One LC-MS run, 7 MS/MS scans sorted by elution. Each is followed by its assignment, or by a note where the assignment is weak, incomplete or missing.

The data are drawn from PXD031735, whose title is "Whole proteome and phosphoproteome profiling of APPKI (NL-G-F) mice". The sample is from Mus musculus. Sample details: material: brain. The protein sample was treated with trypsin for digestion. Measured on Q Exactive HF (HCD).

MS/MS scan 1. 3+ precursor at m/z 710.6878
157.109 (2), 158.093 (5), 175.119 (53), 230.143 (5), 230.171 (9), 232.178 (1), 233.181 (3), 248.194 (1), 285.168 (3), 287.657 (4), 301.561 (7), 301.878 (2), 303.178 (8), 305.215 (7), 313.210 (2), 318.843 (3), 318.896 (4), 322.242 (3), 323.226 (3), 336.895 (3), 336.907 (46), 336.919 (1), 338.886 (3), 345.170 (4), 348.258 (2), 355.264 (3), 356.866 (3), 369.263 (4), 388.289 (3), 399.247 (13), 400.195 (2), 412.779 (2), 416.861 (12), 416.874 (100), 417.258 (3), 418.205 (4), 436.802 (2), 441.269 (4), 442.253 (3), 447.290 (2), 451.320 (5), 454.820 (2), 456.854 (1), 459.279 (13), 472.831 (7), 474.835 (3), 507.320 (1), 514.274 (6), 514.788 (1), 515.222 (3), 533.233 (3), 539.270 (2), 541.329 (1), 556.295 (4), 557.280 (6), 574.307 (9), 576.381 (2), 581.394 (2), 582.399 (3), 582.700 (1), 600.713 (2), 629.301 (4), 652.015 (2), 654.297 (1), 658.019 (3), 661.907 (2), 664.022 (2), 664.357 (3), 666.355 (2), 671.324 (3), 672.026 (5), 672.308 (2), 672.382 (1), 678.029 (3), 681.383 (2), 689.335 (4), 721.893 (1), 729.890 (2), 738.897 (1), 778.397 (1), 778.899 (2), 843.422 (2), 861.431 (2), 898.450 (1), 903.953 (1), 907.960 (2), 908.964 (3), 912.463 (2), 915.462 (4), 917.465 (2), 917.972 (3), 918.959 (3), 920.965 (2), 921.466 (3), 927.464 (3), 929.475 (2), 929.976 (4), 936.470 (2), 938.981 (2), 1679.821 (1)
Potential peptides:
1) (tmtpro)-K(tmtpro)SS(ph)TSFDDDAGRR, leaning, 70%
2) (tmtpro)-K(tmtpro)SSTS(ph)FDDDAGRR, doubtful, 10%
3) (tmtpro)-K(tmtpro)S(ph)STSFDDDAGRR, doubtful, 10%
4) (tmtpro)-K(tmtpro)SST(ph)SFDDDAGRR, doubtful, 5%
Same sequence; the site is what is uncertain.
Species: Mus musculus
Measured neutral mass: 2129.042 Da
What each peak is under the best match: 157.109 = y1-H2O | 158.093 = y1-NH3 | 175.119 = y1 | 230.143 = y4++ | 285.168 = internal-AGR | 287.657 = y5++ | 305.215 = tag ion | 313.210 = y2-H2O | 345.170 = y6++ | 369.263 = b1++ | 400.195 = internal-DAGR | 412.779 = b2++ | 441.269 = y4-H2O | 442.253 = y4-NH3 | 447.290 = b3-H3PO4++ | 459.279 = y4 | 541.329 = b5-H3PO4++ | 556.295 = y5-H2O | 557.280 = y5-NH3 | 574.307 = y5 | 671.324 = y6-H2O | 672.308 = y6-NH3 | 672.382 = b7-H3PO4++ | 678.029 = parent-H3PO4+++ | 689.335 = y6 | 729.890 = b8-H3PO4++

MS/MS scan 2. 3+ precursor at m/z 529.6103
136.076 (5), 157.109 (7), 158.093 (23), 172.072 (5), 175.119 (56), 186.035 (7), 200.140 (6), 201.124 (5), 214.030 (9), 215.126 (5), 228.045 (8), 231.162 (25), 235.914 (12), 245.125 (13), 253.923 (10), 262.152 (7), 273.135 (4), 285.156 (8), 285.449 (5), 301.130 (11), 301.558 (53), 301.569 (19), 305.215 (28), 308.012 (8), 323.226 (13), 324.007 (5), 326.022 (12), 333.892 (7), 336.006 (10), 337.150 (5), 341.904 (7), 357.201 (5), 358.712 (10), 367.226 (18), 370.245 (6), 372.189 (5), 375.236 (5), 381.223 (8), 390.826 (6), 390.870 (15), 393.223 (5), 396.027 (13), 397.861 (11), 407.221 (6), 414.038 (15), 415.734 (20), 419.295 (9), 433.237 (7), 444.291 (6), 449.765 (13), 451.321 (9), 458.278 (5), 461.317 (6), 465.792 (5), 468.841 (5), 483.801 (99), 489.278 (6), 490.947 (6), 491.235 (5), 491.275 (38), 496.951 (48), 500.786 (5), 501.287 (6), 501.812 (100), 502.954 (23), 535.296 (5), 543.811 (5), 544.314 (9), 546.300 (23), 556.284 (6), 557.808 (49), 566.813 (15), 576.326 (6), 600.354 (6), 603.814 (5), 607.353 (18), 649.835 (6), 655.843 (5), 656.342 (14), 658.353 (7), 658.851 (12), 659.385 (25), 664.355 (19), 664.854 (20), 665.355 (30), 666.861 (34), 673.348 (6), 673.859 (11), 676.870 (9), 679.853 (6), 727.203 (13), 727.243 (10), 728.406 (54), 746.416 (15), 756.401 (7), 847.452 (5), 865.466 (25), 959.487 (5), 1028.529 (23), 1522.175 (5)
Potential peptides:
1) (tmtpro)-RYHS(ph)LGNISR, confident, 99%
Species: Mus musculus
Measured neutral mass: 1585.809 Da
Residues the ladder does not order: Y2-H3
What each peak is: 136.076 = imm Y | 157.109 = y1-H2O | 158.093 = y1-NH3 | 175.119 = y1 | 231.162 = b1++ | 245.125 = y2-NH3 | 262.152 = y2 | 285.156 = internal-LGN | 305.215 = tag ion | 372.189 = internal-GNIS | 375.236 = y3 | 381.223 = b3++ | 415.734 = b4-H3PO4++ | 433.237 = y8-H3PO4++ | 461.317 = b1 | 489.278 = y4 | 496.951 = parent-H3PO4+++ | 500.786 = b6-H3PO4++ | 501.287 = b6-H3PO4++ M+1 | 546.300 = y5 | 557.808 = b7-H3PO4++ | 607.353 = b2-NH3 | 659.385 = y6 | 728.406 = y7-H3PO4 | 865.466 = y8-H3PO4 | 1028.529 = y9-H3PO4

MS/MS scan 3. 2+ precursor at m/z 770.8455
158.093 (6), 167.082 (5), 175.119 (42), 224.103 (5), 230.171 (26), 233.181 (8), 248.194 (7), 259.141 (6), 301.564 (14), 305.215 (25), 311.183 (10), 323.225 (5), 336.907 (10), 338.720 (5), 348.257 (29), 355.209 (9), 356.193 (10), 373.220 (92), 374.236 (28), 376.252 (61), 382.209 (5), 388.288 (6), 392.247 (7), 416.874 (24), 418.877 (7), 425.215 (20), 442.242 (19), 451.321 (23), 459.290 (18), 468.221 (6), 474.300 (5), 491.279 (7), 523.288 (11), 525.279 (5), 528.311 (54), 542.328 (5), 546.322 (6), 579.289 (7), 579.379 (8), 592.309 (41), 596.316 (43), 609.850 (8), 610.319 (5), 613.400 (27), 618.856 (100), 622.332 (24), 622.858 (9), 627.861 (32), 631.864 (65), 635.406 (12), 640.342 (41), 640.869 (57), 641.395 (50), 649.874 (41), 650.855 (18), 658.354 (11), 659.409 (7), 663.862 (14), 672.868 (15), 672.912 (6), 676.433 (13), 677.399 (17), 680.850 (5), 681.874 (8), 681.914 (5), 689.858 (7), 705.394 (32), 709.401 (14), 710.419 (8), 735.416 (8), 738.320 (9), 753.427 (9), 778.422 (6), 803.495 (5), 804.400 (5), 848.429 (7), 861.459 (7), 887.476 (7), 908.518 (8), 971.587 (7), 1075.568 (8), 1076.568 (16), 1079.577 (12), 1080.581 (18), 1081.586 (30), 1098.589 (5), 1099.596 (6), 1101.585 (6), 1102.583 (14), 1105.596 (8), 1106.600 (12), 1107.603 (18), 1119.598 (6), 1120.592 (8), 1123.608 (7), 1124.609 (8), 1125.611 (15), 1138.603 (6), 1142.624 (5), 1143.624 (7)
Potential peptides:
1) (tmtpro)-AM(ox)S(ph)IPTS(ph)PTR, confident, 98%
Measured neutral mass: 1539.676 Da
Residues the ladder does not order: S3-I4, P5-S7, P8-T9
What each peak is: 158.093 = y1-NH3 | 175.119 = y1 | 259.141 = y2-NH3 | 305.215 = tag ion | 348.257 = a1 | 355.209 = y3-H2O | 356.193 = y3-NH3 | 373.220 = y3 | 376.252 = b1 | 442.242 = y4-H3PO4 | 459.290 = b2-CH4SO | 523.288 = b2 | 592.309 = b3-H3PO4 | 640.342 = y6-H3PO4 | 705.394 = b4-H3PO4 | 738.320 = y6 | 753.427 = y7-H3PO4

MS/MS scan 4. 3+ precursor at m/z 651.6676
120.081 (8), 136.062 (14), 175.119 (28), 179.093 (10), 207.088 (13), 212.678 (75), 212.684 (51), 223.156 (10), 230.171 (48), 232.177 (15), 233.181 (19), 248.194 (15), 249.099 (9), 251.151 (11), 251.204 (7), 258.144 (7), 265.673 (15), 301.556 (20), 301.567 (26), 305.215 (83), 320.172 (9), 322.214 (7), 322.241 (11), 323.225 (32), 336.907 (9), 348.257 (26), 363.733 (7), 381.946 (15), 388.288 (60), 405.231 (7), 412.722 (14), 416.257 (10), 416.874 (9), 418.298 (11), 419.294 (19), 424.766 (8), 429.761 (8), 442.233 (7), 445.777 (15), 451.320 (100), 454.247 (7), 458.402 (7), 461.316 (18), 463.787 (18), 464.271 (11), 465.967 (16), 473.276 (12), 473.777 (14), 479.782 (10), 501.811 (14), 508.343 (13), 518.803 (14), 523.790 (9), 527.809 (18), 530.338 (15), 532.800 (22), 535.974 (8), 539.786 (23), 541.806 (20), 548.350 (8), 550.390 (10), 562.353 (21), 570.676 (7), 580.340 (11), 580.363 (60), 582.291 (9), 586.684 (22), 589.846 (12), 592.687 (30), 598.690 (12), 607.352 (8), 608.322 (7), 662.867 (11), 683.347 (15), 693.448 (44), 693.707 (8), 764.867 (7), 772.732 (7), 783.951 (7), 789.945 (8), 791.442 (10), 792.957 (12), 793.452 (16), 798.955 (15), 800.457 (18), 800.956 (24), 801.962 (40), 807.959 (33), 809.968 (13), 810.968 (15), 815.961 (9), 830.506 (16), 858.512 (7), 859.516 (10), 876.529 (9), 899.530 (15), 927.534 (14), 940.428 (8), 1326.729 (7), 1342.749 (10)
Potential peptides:
1) (tmtpro)-RS(ph)LTNS(ph)HLEK(tmtpro), fairly confident, 90%
2) (tmtpro)-RS(ph)LT(ph)NSHLEK(tmtpro), doubtful, 5%
Same sequence; the site is what is uncertain.
Species: Mus musculus
Measured neutral mass: 1951.981 Da
Residues the ladder does not order: S2-S6
What each peak is under the best match: 265.673 = b2-H3PO4++ | 305.215 = tag ion | 322.214 = b3-H3PO4++ | 412.722 = b4-H2O++ | 429.761 = b5-H3PO4++ | 451.320 = y1 | 461.316 = b1 | 530.338 = b2-H3PO4 | 562.353 = y2-H2O | 580.363 = y2 | 693.448 = y3 | 830.506 = y4 | 858.512 = b5-H3PO4 | 899.530 = y5-H3PO4

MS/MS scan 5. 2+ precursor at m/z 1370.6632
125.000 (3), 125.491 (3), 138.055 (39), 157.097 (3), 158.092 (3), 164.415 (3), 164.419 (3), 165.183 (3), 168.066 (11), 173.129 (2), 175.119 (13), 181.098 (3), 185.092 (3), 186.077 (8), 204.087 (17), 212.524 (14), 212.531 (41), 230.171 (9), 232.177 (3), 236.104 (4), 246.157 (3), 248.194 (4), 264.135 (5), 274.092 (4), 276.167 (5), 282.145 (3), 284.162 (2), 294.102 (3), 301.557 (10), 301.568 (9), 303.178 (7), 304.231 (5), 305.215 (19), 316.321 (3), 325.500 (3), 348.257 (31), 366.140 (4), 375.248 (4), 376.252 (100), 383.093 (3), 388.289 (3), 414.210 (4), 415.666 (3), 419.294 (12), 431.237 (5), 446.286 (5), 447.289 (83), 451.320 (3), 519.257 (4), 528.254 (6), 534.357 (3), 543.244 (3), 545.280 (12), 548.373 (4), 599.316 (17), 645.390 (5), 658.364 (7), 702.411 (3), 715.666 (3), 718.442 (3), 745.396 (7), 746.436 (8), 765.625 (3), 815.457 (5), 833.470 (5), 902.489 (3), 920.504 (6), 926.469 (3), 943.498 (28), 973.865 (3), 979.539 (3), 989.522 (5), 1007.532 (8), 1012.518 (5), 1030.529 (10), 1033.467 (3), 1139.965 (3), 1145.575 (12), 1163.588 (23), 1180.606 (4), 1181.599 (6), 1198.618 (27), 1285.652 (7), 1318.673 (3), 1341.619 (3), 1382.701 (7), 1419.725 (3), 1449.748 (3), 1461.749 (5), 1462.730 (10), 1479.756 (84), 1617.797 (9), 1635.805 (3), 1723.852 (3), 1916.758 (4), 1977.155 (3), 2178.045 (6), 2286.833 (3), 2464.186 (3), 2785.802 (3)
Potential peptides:
1) (tmtpro)-AAPTTSSSSS(ph)PPSPASPTSLNQGAR, fairly confident, 90%
2) (tmtpro)-AAPTTSSSS(ph)SPPSPASPTSLNQGAR, doubtful, 5%
Same sequence; the site is what is uncertain.
Measured neutral mass: 2739.312 Da
Residues the ladder does not order: P3-T4, S9-S10, P14-A15, P17-T18
What each peak is under the best match: 157.097 = internal-PS-CO | 158.092 = y1-NH3 | 175.119 = y1 | 185.092 = internal-PS | 246.157 = y2 | 264.135 = internal-PPS-H2O | 282.145 = internal-PPS | 303.178 = y3 | 305.215 = tag ion | 348.257 = a1 | 376.252 = b1 | 414.210 = y4-NH3 | 419.294 = a2 | 431.237 = y4 | 447.289 = b2 | 528.254 = y5-NH3 | 545.280 = y5 | 645.390 = b4 | 658.364 = y6 | 718.442 = a5 | 745.396 = y7 | 746.436 = b5 | 815.457 = b6-H2O | 833.470 = b6 | 902.489 = b7-H2O | 920.504 = b7 | 926.469 = y9-NH3 | 943.498 = y9 | 979.539 = a8 | 989.522 = b8-H2O | 1007.532 = b8 | 1012.518 = y10-H2O | 1030.529 = y10 | 1163.588 = b10-H3PO4 | 1180.606 = y12-H2O | 1181.599 = y12-NH3 | 1198.618 = y12 | 1285.652 = y13 | 1382.701 = y14 | 1461.749 = y15-H2O | 1462.730 = y15-NH3 | 1479.756 = y15 | 1635.805 = y17-H3PO4 | 2178.045 = b20-H2O

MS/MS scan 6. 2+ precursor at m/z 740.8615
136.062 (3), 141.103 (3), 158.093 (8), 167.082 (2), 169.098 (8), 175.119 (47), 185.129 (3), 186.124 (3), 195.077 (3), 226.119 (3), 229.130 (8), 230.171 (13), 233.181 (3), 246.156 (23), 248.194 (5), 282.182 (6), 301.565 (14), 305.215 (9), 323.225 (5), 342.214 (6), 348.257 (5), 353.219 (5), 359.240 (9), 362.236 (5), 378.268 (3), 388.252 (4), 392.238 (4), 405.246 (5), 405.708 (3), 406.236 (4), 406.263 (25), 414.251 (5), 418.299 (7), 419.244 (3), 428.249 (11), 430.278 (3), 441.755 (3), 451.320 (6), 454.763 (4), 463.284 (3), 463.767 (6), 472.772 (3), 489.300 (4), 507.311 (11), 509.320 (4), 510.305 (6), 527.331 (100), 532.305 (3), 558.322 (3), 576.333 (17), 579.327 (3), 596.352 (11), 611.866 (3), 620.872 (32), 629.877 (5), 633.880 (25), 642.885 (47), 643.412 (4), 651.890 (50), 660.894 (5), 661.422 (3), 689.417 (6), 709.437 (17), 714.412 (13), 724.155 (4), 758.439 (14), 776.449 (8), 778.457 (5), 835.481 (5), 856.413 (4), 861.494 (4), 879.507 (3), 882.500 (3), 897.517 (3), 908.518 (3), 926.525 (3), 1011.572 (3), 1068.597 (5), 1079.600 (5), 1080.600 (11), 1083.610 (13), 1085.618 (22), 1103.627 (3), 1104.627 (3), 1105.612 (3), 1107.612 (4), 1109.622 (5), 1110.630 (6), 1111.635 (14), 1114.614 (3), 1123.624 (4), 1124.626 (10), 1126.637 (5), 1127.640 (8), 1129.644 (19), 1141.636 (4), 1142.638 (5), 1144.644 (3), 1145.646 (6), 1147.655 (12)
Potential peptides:
1) (tmtpro)-TTS(ph)IS(ph)PALAR, fairly confident, 95%
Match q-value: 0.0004
Species: Mus musculus
Measured neutral mass: 1479.708 Da
Residues the ladder does not order: S3-S5
What each peak is: 158.093 = y1-NH3 | 175.119 = y1 | 229.130 = y2-NH3 | 246.156 = y2 | 282.182 = internal-PAL | 305.215 = tag ion | 342.214 = y3-NH3 | 353.219 = internal-PALA | 359.240 = y3 | 378.268 = a1 | 406.263 = b1 | 430.278 = y4 | 489.300 = b2-H2O | 507.311 = b2 | 510.305 = y5-NH3 | 527.331 = y5 | 576.333 = b3-H3PO4 | 596.352 = y6-H3PO4 | 689.417 = b4-H3PO4 | 709.437 = y7-H3PO4 | 856.413 = b5-H3PO4

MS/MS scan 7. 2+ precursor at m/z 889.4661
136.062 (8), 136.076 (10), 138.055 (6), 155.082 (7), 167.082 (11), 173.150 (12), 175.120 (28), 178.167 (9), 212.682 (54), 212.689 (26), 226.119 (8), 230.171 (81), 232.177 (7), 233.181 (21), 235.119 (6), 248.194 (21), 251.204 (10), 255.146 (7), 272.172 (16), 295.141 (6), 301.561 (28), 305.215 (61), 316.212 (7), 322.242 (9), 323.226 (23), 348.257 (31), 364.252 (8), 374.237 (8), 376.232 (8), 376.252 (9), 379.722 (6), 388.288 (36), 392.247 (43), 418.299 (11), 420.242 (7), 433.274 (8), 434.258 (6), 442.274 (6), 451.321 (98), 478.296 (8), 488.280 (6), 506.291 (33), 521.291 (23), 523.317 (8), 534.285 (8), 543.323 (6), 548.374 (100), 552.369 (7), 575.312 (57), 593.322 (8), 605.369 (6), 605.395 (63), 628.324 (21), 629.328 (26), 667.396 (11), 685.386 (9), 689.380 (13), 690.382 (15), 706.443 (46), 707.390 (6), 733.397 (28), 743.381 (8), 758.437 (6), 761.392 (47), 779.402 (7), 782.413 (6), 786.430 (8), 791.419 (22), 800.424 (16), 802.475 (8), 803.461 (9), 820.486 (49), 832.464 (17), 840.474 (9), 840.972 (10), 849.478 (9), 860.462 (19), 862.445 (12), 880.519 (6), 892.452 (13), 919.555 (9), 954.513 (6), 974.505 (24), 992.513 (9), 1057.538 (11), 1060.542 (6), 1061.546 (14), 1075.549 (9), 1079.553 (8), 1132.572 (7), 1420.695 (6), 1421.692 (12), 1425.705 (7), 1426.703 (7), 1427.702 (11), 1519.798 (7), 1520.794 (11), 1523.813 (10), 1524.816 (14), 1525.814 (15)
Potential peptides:
1) (tmtpro)-SNS(ph)WVNTGPK(tmtpro), confident, 99%
Species: Mus musculus
Measured neutral mass: 1776.918 Da
Residues the ladder does not order: S3-W4
What each peak is: 305.215 = tag ion | 364.252 = a1 | 392.247 = b1 | 451.321 = y1 | 478.296 = a2 | 488.280 = b2-H2O | 506.291 = b2 | 548.374 = y2 | 575.312 = b3-H3PO4 | 605.395 = y3 | 706.443 = y4 | 761.392 = b4-H3PO4 | 802.475 = y5-H2O | 803.461 = y5-NH3 | 820.486 = y5 | 840.474 = parent-H3PO4++ | 840.972 = parent-H3PO4++ M+1 | 860.462 = b5-H3PO4 | 919.555 = y6 | 974.505 = b6-H3PO4 | 1075.549 = b7-H3PO4 | 1132.572 = b8-H3PO4